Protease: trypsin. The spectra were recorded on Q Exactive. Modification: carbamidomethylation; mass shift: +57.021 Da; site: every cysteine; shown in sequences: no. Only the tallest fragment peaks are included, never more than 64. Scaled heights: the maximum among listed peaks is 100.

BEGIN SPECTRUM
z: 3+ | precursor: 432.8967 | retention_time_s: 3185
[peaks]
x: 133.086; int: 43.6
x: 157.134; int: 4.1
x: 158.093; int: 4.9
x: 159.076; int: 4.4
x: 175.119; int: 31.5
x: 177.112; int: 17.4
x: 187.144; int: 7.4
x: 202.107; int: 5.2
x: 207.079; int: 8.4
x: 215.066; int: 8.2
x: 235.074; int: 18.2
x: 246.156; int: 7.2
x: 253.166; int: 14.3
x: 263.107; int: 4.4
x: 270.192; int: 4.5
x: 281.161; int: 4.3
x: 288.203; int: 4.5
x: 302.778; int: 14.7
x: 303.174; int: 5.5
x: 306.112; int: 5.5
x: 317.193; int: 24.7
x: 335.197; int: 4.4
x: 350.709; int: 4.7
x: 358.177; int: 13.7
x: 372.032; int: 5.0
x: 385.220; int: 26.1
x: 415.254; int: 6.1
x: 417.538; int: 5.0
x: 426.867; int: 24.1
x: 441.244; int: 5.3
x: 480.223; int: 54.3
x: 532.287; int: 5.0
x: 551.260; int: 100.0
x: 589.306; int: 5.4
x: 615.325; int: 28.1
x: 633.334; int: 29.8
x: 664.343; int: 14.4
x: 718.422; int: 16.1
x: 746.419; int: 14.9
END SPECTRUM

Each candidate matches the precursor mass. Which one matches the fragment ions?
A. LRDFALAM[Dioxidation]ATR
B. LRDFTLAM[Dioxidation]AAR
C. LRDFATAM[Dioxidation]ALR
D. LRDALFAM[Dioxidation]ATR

(B)
Matched ions (b and y): 4 for A, 11 for B, 5 for C and 3 for D.

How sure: 90%
Annotation: 158.093 is y1-NH3, 175.119 is y1, 207.079 is internal AM[Dioxidation]-CO, 235.074 is internal AM[Dioxidation], 246.156 is y2, 253.166 is b2-NH3, 270.192 is b2, 306.112 is internal AM[Dioxidation]A, 317.193 is y3, 385.220 is b3, 480.223 is y4, 532.287 is b4, 551.260 is y5, 615.325 is b5-H2O, 633.334 is b5, 664.343 is y6, 718.422 is a6, 746.419 is b6